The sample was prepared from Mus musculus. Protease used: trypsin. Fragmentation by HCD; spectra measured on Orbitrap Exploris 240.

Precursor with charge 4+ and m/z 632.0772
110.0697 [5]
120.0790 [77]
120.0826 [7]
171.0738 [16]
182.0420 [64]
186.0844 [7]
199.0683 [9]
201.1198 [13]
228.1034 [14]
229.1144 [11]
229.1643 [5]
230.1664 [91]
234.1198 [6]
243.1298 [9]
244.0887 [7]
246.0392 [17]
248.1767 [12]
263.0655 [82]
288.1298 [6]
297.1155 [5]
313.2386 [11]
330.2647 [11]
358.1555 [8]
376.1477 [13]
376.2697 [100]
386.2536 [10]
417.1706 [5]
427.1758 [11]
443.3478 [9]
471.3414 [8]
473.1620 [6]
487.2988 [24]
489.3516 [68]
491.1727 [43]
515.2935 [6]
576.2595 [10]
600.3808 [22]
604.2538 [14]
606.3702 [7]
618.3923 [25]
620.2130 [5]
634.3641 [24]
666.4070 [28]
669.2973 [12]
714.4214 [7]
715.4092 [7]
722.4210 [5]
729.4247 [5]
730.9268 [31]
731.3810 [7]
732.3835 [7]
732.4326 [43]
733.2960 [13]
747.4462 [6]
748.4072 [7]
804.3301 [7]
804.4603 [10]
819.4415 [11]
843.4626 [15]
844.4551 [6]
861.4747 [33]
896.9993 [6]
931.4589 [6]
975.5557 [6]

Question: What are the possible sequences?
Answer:
1. DM(ox)IDLEANFEK(tmt)IENELK(tmt) (very high, 99%)

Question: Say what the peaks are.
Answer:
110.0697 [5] [?]
120.0790 [77] [F immonium]
120.0826 [7] [?]
171.0738 [16] [?]
182.0420 [64] [?]
186.0844 [7] [internal-AN]
199.0683 [9] [b2-CH4SO]
201.1198 [13] [internal-ID-CO]
228.1034 [14] [?]
229.1144 [11] [internal-ID]
229.1643 [5] [?]
230.1664 [91] [intact tag]
234.1198 [6] [?]
243.1298 [9] [internal-LE]
244.0887 [7] [internal-EN]
246.0392 [17] [?]
248.1767 [12] [?]
263.0655 [82] [b2]
288.1298 [6] [?]
297.1155 [5] [?]
313.2386 [11] [?]
330.2647 [11] [?]
358.1555 [8] [internal-DLE]
376.1477 [13] [b3]
376.2697 [100] [y1]
386.2536 [10] [?]
417.1706 [5] [?]
427.1758 [11] [b4-CH4SO]
443.3478 [9] [?]
471.3414 [8] [y2-H2O]
473.1620 [6] [b4-H2O]
487.2988 [24] [internal-EK(tmt)]
489.3516 [68] [y2]
491.1727 [43] [b4]
515.2935 [6] [?]
576.2595 [10] [a5]
600.3808 [22] [y3-H2O]
604.2538 [14] [b5]
606.3702 [7] [?]
618.3923 [25] [y3]
620.2130 [5] [?]
634.3641 [24] [internal-FEK(tmt)]
666.4070 [28] [y7++]
669.2973 [12] [b6-CH4SO]
714.4214 [7] [y4-H2O]
715.4092 [7] [y4-NH3]
722.4210 [5] [y8-NH3++]
729.4247 [5] [internal-EK(tmt)IE]
730.9268 [31] [y8++]
731.3810 [7] [?]
732.3835 [7] [?]
732.4326 [43] [y4]
733.2960 [13] [b6]
747.4462 [6] [internal-FEK(tmt)I]
748.4072 [7] [internal-NFEK(tmt)]
804.3301 [7] [b7]
804.4603 [10] [y9++]
819.4415 [11] [?]
843.4626 [15] [y5-H2O]
844.4551 [6] [y5-NH3]
861.4747 [33] [y5]
896.9993 [6] [y11++]
931.4589 [6] [?]
975.5557 [6] [?]